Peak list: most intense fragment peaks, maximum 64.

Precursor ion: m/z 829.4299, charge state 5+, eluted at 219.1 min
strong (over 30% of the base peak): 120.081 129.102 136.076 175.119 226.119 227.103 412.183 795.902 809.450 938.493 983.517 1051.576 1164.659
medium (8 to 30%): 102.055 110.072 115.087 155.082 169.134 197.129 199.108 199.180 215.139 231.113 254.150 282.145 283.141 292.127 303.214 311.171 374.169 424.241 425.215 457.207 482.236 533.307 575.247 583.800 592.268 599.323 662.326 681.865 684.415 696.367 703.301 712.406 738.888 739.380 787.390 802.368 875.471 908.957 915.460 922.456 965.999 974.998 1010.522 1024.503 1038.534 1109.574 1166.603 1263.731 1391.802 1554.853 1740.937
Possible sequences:
  RKGEQIYYAGPVNNPEFTIPQGEYQVLLELYTEKR 0.99
Modified residues: none
Bond coverage: 23 of 34
Source protein: Lymphocyte antigen 86 (LY86, O95711)
Organism: Homo sapiens
Measured neutral mass: 4142.113 Da
Residues whose order the peaks leave open: R1-Q5, P11-V12, P15-E16, F17-I19, P20-Q21, G22-E23, T32-E33
Identified fragments:
| m/z | ion |
|---|---|
| 102.055 | immonium E |
| 120.081 | immonium F |
| 136.076 | immonium Y |
| 155.082 | int(GP) |
| 169.134 | int(PV-CO) |
| 175.119 | y1 |
| 197.129 | int(PV) |
| 199.108 | int(PE-CO) |
| 215.139 | int(TI) |
| 226.119 | int(PQ) |
| 227.103 | int(PE) |
| 254.150 | int(GPV) |
| 283.141 | int(PQG) |
| 292.127 | int(YQ) |
| 303.214 | y2 |
| 311.171 | int(PVN) |
| 374.169 | int(PEF) |
| 412.183 | int(PQGE) |
| 425.215 | int(PVNN) |
| 533.307 | y4 |
| 575.247 | int(PQGEY) |
| 583.800 | b10++ |
| 599.323 | b5 |
| 681.865 | b12++ |
| 684.415 | a6 |
| 696.367 | y5 |
| 703.301 | int(PQGEYQ) |
| 712.406 | b6 |
| 738.888 | b13++ |
| 787.390 | b14-NH3++ |
| 795.902 | b14++ |
| 809.450 | y6 |
| 875.471 | b7 |
| 908.957 | b16++ |
| 938.493 | y7 |
| 974.998 | y16-NH3++ |
| 983.517 | y16++ |
| 1024.503 | b18-NH3++ |
| 1038.534 | b8 |
| 1051.576 | y8 |
| 1109.574 | b9 |
| 1164.659 | y9 |
| 1166.603 | b10 |
| 1263.731 | y10 |
| 1391.802 | y11 |
| 1554.853 | y12 |
| 1740.937 | y14 |

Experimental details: Taxon: Homo sapiens. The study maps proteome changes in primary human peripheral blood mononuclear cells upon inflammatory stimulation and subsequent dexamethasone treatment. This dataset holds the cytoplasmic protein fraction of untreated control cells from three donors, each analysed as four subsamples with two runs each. Recorded for this sample: material: peripheral blood mononuclear cells; treatment: untreated control; extract: cytoplasmic proteins; method: LC-MS/MS, Q Exactive. The proteins were cleaved with trypsin. Fragmentation was done with HCD.